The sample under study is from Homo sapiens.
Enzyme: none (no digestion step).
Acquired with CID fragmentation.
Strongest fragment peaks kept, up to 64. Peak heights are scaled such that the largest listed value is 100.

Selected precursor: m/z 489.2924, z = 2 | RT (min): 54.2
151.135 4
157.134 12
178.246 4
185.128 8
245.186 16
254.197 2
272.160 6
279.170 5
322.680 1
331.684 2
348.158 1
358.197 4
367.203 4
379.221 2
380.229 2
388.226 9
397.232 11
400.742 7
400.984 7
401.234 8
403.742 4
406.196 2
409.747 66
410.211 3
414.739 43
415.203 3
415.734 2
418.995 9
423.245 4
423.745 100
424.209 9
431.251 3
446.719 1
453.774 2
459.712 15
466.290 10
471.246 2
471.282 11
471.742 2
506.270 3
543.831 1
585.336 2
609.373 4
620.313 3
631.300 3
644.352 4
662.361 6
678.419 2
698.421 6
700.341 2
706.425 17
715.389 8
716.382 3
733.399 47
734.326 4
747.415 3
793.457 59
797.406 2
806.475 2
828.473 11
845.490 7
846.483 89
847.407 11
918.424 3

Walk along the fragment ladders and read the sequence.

Precursor neutral mass is 976.570 Da (m/z 489.2924, charge state 2+).

y fragments, read from the C-terminus, starting with one water and one proton (19.018):
y2 245.186: +226.168 = maybe L/I + L/I
y? 609.373: +364.187 = residues not identified by this step
y? 706.425: +97.052 = P
y? 793.457: +87.032 = S
The gap from the last y ion to the whole peptide (MH+) is 184.12, which corresponds to a gap, perhaps A + L/I

Reading from the N-terminal end, the b series starts at a proton (1.007):
b2 185.128: +184.121 = a gap, perhaps A + L/I
b3 272.160: +87.032 = S
b5 506.270: +234.110 = a gap, perhaps A + Y, or F + S, or H + P
b6 620.313: +114.043 = N
b7 733.399: +113.086 = L/I
b8 846.483: +113.084 = L/I
Gap from the last b ion to MH+ - H2O: 113.08 = L/I

b 506.270 plus y 609.373 differs from the neutral mass plus two protons by 137.06 = H

These steps get as far as {184.121}SPHNLLL, leaving the gaps open. L stands for leucine or isoleucine, which have the same mass.

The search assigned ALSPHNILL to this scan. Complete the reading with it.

Gap 184.121 -> AL (184.121)
Peptide mass: 976.571 Da (calculated).

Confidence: confident, 99%
Marked peaks: 157.134 is a2, 185.128 is b2, 245.186 is y2, 272.160 is b3, 358.197 is b7-H2O²⁺, 367.203 is b7²⁺, 388.226 is y7-H2O²⁺, 397.232 is y7²⁺, 414.739 is b8-H2O²⁺, 423.745 is b8²⁺, 453.774 is y8²⁺, 506.270 is b5, 609.373 is y5, 620.313 is b6, 706.425 is y6, 715.389 is b7-H2O, 733.399 is b7, 793.457 is y7, 828.473 is b8-H2O, 846.483 is b8